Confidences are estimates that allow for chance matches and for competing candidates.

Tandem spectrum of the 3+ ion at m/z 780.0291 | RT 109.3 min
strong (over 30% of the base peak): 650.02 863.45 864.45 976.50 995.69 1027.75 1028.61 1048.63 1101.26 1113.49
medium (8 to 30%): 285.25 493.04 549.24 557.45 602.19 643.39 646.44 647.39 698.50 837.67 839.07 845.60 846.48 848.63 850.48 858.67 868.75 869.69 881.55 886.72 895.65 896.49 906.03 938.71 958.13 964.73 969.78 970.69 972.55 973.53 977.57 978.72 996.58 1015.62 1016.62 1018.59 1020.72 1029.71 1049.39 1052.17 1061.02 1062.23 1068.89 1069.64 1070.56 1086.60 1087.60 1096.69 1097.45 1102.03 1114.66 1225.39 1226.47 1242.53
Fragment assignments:
549.24  y5
863.45  y8
976.50  y9
1113.49  y10
557.45  y10(2+)
1242.53  y11
1027.75  y18(2+)
1101.26  y19(2+)
285.25  b2
602.19  b5
896.49  b7
1225.39  b10
839.07  b14(2+)
895.65  b15(2+)
1061.02  b18(2+)
1096.69  b19(2+)
846.48  y8-NH3
1052.17  b18-H2O(2+)
864.45  y8 13C
977.57  y9 13C
1114.66  y10 13C
1226.47  b10 13C
Potential peptides:
- HFDSDFM(+15.99)SLEHISNITTEAK (99%)
Modified residues: oxidation on M7 | Molecular formula: C101H152N26O36S | Precursor mass error: +3.1 ppm | Explained intensity: 44% | Bonds covered: 12 of 19 | From protein: Aspartate aminotransferase (B9G79_11495, A0A1Z3N9M2) | Position in protein: 360-379 | Protein's organism: Bdellovibrio bacteriovorus | Order not shown by the fragments: D3-D5, F6-M7, S8-L9, S13-N14, T16-E18

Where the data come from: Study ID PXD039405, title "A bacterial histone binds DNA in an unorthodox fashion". Conditions of this sample: organism: Bdellovibrio bacteriovorus; material: cells; extract: sucrose gradient top fraction (soluble cytosolic proteins); method: LTQ Orbitrap Velos, CID, 120 min stepped gradient. Protein digestion was performed with trypsin. Peptide fragmentation: CID. MS2 resolution: low (0.5 m/z tolerance).